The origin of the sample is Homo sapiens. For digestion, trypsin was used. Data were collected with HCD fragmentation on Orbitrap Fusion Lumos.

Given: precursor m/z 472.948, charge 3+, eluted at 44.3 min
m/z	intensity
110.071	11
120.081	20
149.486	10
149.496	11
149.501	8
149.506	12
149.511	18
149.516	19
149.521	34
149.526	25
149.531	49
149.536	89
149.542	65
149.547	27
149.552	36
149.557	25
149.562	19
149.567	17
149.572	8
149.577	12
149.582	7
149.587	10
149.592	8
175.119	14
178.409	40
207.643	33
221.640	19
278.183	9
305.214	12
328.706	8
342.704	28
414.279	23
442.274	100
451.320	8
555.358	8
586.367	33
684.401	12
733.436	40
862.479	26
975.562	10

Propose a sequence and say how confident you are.
[TMTpro]-HLEFLGQLR [0.99]

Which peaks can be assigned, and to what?
110.071	Imm-H
120.081	Imm-F
175.119	y1
221.640	b1++
278.183	b2++
305.214	tag ion
342.704	b3++
414.279	a1
442.274	b1
555.358	b2
586.367	y5
684.401	b3
733.436	y6
862.479	y7
975.562	y8

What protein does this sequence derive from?
Kinesin light chain 3 (KLC3, Q6P597), residues 146 to 154; the same sequence is also encoded elsewhere (other genes: 1).

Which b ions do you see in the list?
b1, b2 and b3.